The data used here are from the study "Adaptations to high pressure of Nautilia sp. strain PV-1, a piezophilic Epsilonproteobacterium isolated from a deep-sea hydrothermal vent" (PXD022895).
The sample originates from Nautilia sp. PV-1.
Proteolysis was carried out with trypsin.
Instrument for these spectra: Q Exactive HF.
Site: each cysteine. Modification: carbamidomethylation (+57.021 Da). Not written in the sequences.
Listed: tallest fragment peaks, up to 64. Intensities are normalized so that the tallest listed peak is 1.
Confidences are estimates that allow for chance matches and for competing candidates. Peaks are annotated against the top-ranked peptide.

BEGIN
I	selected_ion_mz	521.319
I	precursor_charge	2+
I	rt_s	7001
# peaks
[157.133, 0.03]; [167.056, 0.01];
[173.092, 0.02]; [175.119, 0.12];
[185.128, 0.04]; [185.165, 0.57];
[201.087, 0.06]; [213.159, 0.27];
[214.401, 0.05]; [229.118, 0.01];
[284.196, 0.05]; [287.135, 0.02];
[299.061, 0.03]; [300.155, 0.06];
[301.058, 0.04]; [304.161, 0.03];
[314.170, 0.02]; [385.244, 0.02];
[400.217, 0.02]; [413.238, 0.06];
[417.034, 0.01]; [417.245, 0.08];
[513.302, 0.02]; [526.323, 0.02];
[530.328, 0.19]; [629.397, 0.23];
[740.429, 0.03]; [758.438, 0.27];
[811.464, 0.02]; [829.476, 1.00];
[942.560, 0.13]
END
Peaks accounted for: int(LA-CO) 157.133; int(AE-CO) 173.092; y1 175.119; int(LA) 185.128; a2 185.165; int(AE) 201.087; b2 213.159; int(EV) 229.118; b3 284.196; y2-NH3 287.135; int(AEV) 300.155; y2 304.161; int(LAE) 314.170; a4 385.244; y3-NH3 400.217; b4 413.238; y3 417.245; y4-NH3 513.302; y4 530.328; y5 629.397; y6-H2O 740.429; y6 758.438; y7-H2O 811.464; y7 829.476; y8 942.560
Candidates, best first:
#1 VLAEVLLER, probability 0.99
Formula: C47H84N12O14
Calculated monoisotopic mass: 1040.6230 Da
Share of listed intensity explained: 96%
Bonds covered: 8 of 8